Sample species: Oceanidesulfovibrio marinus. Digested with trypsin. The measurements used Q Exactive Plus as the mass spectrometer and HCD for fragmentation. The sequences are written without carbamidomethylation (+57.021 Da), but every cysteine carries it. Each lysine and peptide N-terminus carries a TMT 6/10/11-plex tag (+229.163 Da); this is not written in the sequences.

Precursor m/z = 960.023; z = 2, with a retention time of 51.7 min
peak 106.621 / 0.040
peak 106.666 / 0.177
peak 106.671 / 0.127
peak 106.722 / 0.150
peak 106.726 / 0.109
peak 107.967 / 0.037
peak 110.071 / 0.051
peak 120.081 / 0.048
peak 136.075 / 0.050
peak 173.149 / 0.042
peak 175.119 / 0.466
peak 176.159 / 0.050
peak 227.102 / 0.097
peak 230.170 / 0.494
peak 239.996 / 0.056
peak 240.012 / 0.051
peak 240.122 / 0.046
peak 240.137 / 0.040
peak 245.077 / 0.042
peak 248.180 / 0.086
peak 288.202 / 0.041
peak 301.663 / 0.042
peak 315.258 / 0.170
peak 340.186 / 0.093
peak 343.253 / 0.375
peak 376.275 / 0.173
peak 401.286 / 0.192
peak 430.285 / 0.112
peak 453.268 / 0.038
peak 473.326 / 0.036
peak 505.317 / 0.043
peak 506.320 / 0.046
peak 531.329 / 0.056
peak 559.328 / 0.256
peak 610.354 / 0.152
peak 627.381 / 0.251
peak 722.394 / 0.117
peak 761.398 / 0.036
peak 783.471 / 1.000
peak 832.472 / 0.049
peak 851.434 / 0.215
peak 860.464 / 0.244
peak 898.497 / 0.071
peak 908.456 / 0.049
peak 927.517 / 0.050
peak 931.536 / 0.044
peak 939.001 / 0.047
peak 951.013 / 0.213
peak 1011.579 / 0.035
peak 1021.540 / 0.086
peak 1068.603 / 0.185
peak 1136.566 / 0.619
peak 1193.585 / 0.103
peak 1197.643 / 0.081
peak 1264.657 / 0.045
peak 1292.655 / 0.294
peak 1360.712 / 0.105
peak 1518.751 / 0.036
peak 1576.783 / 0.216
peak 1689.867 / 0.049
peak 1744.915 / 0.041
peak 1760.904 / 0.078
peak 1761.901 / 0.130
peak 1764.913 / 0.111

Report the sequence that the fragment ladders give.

From precursor m/z 960.023 and charge 2+, the neutral mass comes to 1918.031 Da.

y-ion series, C-terminus onward, starting at 19.018 (water plus a proton):
y1 175.119: +156.101 = R
y2 288.202: +113.083 = L/I
y3 401.286: +113.084 = L/I
y5 627.381: +226.095 = a gap that may be E + P (this step gives no order)
y(n) 783.471: +156.090 = a gap that may be R, or G + V (this step gives no order)
y(n) 898.497: +115.026 = D
y(n) 1011.579: +113.082 = L/I
y(n) 1068.603: +57.024 = G
y(n) 1197.643: +129.040 = E
y(n) 1360.712: +163.069 = Y
y(n) 1576.783: +216.071 = a gap that may be D + T, or E + S (this step gives no order)
Subtracting the last y ion from MH+: 342.26 = L/I with the terminal +229.16

The b ladder begins at 1.007 (a proton) and is read from the N-terminus:
b1 343.253: +342.246 = L/I with the terminal +229.16
b2 430.285: +87.032 = S
b3 559.328: +129.043 = E
b4 722.394: +163.066 = Y
b5 851.434: +129.040 = E
b6 908.456: +57.022 = G
b7 1021.540: +113.084 = L/I
b8 1136.566: +115.026 = D
b9 1193.585: +57.019 = G
b10 1292.655: +99.070 = V
b12 1518.751: +226.096 = a gap that may be E + P (this step gives no order)
b14 1744.915: +226.164 = a gap consistent with L/I + L/I
Step from the last b ion to MH+ less water: 156.11 = R

These steps get as far as LSEYEGLDGV<226.096>LLR, leaving the gaps open. L = Leu or Ile.

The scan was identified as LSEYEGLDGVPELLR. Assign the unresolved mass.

- PE: calculated 226.095, observed 226.096
Calculated mass 1918.025 Da; observed 1918.031 Da.

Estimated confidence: very high, 99%
Fragment matches:
| m/z | ion |
|---|---|
| 783.471 | y7 |
| 1136.566 | b8 |
| 230.170 | cleaved tag |
| 175.119 | y1 |
| 343.253 | b1 |
| 1292.655 | b10 |
| 559.328 | b3 |
| 627.381 | y5 |
| 1576.783 | y14 |
| 851.434 | b5 |
| 951.013 | p-H2O^2 |
| 401.286 | y3 |
| 1068.603 | y10 |
| 315.258 | a1 |
| 610.354 | y5-NH3 |
| 722.394 | b4 |
| 430.285 | b2 |
| 1360.712 | y12 |
| 1193.585 | b9 |
| 227.102 | PE internal |
| 340.186 | PEL internal |
| 1021.540 | b7 |
| 1197.643 | y11 |
| 898.497 | y8 |
| 531.329 | a3 |
| 136.075 | imm. Y |
| 908.456 | b6 |
| 1264.657 | a10 |
| 288.202 | y2 |
| 1744.915 | b14 |
| 453.268 | PELL internal |
| 1518.751 | b12 |
| 1011.579 | y9 |